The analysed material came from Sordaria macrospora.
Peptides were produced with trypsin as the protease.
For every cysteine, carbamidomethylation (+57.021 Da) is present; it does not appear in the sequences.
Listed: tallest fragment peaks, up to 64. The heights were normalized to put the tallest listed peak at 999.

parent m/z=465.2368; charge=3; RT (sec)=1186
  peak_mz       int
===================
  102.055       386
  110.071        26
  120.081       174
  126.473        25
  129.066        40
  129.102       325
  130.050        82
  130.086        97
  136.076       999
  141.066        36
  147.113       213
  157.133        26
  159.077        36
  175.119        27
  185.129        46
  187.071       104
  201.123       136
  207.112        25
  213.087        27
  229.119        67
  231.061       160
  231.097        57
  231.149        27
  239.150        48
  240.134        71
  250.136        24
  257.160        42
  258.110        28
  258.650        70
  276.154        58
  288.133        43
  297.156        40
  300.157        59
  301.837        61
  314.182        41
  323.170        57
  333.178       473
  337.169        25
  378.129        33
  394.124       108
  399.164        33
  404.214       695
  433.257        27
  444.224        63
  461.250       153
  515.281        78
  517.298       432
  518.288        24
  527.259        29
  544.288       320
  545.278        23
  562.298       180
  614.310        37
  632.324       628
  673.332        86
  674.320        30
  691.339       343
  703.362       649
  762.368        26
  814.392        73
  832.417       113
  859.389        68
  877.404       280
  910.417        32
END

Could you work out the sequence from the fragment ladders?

Precursor at m/z 465.2368 and 3+, hence neutral mass 1392.689 Da.

In the y series, reading runs from the C-terminus and begins at water plus a proton (19.018):
y1 147.113: +128.095 = K
y2 276.154: +129.041 = E
y3 333.178: +57.024 = G
y4 404.214: +71.036 = A
y5 517.298: +113.084 = L/I
y6 632.324: +115.026 = D
y7 703.362: +71.038 = A
Taking the last y ion from MH+ leaves 690.33 = residues left unassigned

Beginning at a proton (1.007), read the b ions from the N-terminus:
b2 257.160: +256.153 = a gap that could be K + Q
b3 314.182: +57.022 = G
b4 461.250: +147.068 = F
b5 562.298: +101.048 = T
b6 691.339: +129.041 = E
b 877.404: +186.065 = a gap that could be W, or A + D, or E + G

Together the steps give [256.153]GFTEADLAGEK, with each open stretch written as its mass. Each L may be isoleucine.

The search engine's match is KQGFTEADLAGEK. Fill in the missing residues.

256.153: KQ, 256.154 by calculation
The peptide's calculated mass is 1392.689 Da.

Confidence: 0.99
Peak annotations: y4 404.214, y7 703.362, y6 632.324, y3 333.178, y5 517.298, imm(E) 102.055, b6 691.339, y1-18 129.102, b5-18 544.288, b8 877.404, y1 147.113, b5 562.298, b2-18^2+ 120.081, b4 461.250, internal-DL-28 201.123, internal-AD 187.071, y1-17 130.086, b6-18 673.332, y8-18 814.392, b2-17 240.134, b8-18 859.389, internal-DL 229.119, b4-17 444.224, internal-ADL 300.157, y2 276.154, internal-TE 231.097, b2-18 239.150, internal-LA 185.129, b2 257.160, b3 314.182, b3-17 297.156, internal-AG 129.066, y6-18 614.310, internal-AD-28 159.077, b6-17 674.320, internal-AGE 258.110, internal-TE-18 213.087, a4 433.257, internal-LA-28 157.133, b6-18^2+ 337.169